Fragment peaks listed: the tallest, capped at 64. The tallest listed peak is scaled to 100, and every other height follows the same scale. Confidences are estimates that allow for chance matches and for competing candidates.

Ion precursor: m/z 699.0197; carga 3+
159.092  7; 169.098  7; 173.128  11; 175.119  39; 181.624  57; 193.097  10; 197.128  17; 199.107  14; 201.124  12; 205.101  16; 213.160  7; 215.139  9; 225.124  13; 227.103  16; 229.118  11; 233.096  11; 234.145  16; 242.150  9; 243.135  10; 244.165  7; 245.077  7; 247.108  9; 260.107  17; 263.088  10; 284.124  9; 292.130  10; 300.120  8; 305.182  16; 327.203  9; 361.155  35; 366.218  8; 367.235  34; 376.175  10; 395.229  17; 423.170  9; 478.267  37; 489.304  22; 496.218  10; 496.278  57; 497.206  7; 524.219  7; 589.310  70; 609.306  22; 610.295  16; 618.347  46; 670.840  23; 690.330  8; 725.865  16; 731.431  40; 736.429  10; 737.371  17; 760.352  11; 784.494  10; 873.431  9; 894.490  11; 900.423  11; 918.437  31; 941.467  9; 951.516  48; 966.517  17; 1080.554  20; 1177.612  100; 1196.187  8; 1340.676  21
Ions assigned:
234.145	y2 +SK
305.182	y3 +A
489.304	y5 +AL
618.347	y6 +E
731.431	y7 +L
366.218	y7(2+)
894.490	y8 +Y
951.516	y9 +G
1080.554	y10 +E
1177.612	y11 +P
589.310	y11(2+)
1340.676	y12 +Y
670.840	y12(2+)
225.124	b2 +(pyro)-QL
395.229	b4 +GL
496.278	b5 +T
918.437	b8 +MQY
201.124	y4-NH3(2+)
725.865	y13-H2O(2+)
478.267	b5-H2O
609.306	b6-H2O
610.295	b6-NH3
737.371	b7-H2O
900.423	b8-H2O
197.128	a2
367.235	a4
199.107	int. PE-CO
205.101	int. TM-CO
215.139	int. LT
227.103	int. PE
233.096	int. TM
243.135	int. LE
260.107	int. MQ
284.124	int. PEG
292.130	int. QY
361.155	int. TMQ
423.170	int. MQY
524.219	int. TMQY
Best candidate: (pyro)-QLGLTMQYPEGYLEALASK
Confidence: 99%
PTMs: cyclisation to pyroglutamate on the N-terminus; Chemical formula: C95H147N21O30S; Error: +1.4 ppm; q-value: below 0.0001; Residues the ladder does not order: Q1-L2, G3-L4, M6-Q7, A15-L16, S18-K19

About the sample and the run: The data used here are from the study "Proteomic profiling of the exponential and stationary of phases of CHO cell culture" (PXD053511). The sample under study is from Cricetulus griseus. A non-antibody-producing CHO-K1GS cell line was grown in shake flasks to compare the proteome of exponential and stationary growth phases. Cells were harvested at 96 h (exponential, n = 4 flasks) and at 168 h (stationary, n = 4 flasks) after seeding. Experimental condition: strain: CHO-K1GS (non-antibody producing); material: cell pellet; medium: CD FortiCHO with 4 mM L-glutamine; treatment: cycloheximide before harvest; dose: 100 µg/ml for 5 min; time: 96 h (exponential phase). The proteins had been digested by trypsin. Mass spectrometer Orbitrap Eclipse, fragmentation HCD.